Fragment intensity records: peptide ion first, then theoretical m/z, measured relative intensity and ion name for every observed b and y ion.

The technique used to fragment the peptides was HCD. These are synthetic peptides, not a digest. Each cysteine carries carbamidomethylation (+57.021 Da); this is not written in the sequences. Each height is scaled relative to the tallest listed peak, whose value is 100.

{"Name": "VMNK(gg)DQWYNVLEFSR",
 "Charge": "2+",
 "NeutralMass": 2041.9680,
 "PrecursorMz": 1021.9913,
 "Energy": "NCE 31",
 "peaks": [[175.119, 22, "y1"], [231.116, 10, "b2"], [262.151, 38, "y2"], [345.159, 14, "b3"], [409.219, 55, "y3"], [538.262, 68, "y4"], [587.297, 17, "b4"], [651.346, 71, "y5"], [702.324, 17, "b5"], [750.414, 25, "y6"], [830.383, 14, "b6"], [849.915, 17, "y12++"], [864.457, 99, "y7"], [906.937, 20, "y13++"], [1027.521, 100, "y8"], [1179.525, 12, "b8"], [1213.600, 96, "y9"], [1341.659, 42, "y10"], [1456.686, 63, "y11"]]}

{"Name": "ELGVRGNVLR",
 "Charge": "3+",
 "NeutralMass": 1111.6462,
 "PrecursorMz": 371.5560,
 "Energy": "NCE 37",
 "peaks": [[175.119, 100, "y1"], [288.203, 28, "y2"], [357.722, 17, "y6++"], [387.271, 9, "y3"], [407.256, 7, "y7++"], [435.767, 89, "y8++"], [492.309, 5, "y9++"], [501.314, 7, "y4"], [558.336, 41, "y5"], [714.437, 5, "y6"]]}

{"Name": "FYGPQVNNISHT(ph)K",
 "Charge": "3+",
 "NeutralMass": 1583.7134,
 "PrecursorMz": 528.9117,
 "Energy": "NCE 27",
 "peaks": [[147.113, 12, "y1"], [311.139, 18, "b2"], [368.160, 6, "b3"], [552.218, 19, "y4"], [593.272, 8, "b5"], [609.287, 20, "y10++"], [637.798, 100, "y11++"], [665.302, 4, "y5"], [719.330, 24, "y12++"], [779.345, 6, "y6"], [806.383, 4, "b7"], [893.388, 16, "y7"], [920.426, 3, "b8"], [992.456, 11, "y8"]]}